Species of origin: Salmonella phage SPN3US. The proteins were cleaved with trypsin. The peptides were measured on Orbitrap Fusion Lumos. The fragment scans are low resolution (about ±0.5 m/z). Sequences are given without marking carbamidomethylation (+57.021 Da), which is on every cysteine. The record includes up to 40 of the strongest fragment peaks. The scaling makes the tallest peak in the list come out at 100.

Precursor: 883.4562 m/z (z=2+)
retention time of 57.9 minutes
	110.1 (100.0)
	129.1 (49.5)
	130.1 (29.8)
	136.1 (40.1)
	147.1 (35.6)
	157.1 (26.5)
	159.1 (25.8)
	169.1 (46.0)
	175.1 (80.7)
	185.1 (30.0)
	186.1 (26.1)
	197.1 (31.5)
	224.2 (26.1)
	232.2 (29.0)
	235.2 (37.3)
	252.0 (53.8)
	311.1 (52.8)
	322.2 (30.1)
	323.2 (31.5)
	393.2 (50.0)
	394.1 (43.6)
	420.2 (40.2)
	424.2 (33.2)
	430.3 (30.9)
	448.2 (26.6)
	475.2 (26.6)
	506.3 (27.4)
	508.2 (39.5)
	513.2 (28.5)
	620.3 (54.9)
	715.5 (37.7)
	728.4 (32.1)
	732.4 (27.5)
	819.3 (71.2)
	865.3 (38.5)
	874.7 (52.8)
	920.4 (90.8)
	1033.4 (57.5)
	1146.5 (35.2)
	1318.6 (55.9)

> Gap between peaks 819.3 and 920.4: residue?
The residue matching the gap of 101.1 is threonine (T), residue mass 101.0.

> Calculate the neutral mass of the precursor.
The calculation (m/z − 1.00728) × 2 returns 1764.898 Da.

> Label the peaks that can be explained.
immonium H = 110.1, y1-H2O = 157.1, a2 = 169.1, y1 = 175.1, b2 = 197.1, b3 = 311.1, b4 = 448.2, b6 = 620.3, y13++ = 728.4, y6 or b14++ = 732.4, y7 = 819.3, prec-H2O++ = 874.7, y8 = 920.4, y9 = 1033.4, y10 = 1146.5, y12 = 1318.6

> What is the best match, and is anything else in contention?
PVNHGDLITSMGQLQR, near certain

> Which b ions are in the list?
b2, b3, b4 and b6.

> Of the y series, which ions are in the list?
y1, y7, y8, y9, y10, y12 and y13.